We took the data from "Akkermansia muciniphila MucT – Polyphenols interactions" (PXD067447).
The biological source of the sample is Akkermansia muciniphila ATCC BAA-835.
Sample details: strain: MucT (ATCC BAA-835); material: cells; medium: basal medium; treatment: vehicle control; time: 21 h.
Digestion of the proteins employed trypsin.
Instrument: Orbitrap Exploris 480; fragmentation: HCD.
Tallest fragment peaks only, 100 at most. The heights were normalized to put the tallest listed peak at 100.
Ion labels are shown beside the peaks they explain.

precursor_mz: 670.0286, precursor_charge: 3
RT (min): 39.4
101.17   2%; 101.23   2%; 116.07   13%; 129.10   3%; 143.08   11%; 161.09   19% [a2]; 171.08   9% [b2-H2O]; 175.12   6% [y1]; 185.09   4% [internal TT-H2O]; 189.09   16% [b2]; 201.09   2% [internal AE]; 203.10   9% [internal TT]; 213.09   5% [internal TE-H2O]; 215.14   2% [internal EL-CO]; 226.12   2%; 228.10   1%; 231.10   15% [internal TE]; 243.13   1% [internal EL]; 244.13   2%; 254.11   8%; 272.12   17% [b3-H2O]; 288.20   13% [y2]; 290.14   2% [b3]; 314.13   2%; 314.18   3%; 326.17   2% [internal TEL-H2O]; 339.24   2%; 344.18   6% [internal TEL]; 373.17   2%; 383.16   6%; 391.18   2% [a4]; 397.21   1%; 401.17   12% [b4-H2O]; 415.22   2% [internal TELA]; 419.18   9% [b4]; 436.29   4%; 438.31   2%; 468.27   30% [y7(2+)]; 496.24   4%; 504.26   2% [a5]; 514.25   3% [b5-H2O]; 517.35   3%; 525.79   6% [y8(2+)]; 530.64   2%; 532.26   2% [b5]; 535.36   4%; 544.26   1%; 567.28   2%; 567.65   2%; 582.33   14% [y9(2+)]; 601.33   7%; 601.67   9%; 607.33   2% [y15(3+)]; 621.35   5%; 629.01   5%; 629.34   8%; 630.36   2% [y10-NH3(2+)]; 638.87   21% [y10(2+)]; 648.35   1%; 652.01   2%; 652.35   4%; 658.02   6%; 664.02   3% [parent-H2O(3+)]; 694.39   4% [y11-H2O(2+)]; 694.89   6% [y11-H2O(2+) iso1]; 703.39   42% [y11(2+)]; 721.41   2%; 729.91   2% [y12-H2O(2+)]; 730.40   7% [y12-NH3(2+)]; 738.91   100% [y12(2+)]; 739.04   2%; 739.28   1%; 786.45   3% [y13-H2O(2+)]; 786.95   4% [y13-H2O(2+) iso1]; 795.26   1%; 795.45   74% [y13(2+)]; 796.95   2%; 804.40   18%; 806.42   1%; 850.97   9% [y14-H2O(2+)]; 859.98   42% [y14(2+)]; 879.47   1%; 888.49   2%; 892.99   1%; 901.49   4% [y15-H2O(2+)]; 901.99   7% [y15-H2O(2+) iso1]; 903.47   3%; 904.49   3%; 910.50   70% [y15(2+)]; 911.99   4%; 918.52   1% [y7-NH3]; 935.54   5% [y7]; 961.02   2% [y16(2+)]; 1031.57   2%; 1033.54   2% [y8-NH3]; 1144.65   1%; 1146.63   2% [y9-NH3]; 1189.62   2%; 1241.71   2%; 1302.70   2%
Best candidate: STTELAELIDSKFRELR (confident, 99%)
Theoretical neutral mass: 2007.0637 Da | Intensity explained: 77% | Backbone bonds with an ion: 12 of 16 | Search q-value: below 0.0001 | Protein: 30S ribosomal protein S1 (Amuc_0247, B2UME1) | Taxon: Akkermansia muciniphila | Neutral mass: 2007.064 Da